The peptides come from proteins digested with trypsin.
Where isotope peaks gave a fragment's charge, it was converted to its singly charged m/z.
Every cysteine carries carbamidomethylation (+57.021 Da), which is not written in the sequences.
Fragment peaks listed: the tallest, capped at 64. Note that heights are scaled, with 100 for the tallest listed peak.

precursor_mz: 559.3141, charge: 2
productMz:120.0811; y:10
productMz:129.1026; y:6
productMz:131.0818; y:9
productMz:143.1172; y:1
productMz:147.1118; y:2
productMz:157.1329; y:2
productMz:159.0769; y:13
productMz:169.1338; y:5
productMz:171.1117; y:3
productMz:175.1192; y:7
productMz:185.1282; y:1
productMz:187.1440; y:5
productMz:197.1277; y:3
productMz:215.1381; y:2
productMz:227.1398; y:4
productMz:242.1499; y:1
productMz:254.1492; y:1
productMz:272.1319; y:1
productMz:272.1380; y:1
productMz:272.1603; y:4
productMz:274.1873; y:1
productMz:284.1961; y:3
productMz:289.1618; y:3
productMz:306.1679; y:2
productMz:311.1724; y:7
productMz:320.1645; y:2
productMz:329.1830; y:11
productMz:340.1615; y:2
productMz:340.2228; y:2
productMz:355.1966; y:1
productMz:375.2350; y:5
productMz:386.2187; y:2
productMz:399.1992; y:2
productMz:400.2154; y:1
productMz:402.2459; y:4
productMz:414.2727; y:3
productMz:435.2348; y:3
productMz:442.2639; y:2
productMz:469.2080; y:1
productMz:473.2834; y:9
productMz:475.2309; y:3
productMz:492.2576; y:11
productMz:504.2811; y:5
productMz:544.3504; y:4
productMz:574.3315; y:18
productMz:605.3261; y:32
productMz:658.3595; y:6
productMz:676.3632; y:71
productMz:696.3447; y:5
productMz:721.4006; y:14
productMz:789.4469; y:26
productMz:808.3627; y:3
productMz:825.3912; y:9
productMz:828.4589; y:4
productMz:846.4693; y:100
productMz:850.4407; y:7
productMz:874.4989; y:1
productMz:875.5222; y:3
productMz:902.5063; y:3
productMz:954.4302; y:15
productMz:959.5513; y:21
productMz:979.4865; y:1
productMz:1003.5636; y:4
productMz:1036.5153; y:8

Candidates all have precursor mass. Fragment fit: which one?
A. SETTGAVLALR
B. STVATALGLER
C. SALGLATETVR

C. Totals of matched b and y ions: 1 for A, 1 for B and 13 for C.

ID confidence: secure
Fragment assignments: 131.0818 = a2; 143.1172 = internal LG-CO; 157.1329 = internal AL-CO; 159.0769 = b2; 171.1117 = internal LG; 175.1192 = y1; 185.1282 = internal AL; 242.1499 = internal ALG; 254.1492 = b3-H2O; 272.1603 = b3; 274.1873 = y2; 284.1961 = internal LGL; 311.1724 = b4-H2O; 329.1830 = b4; 375.2350 = y3; 386.2187 = y7-H2O^2; 414.2727 = a5; 442.2639 = b5; 504.2811 = y4; 605.3261 = y5; 676.3632 = y6; 789.4469 = y7; 828.4589 = y8-H2O; 846.4693 = y8; 959.5513 = y9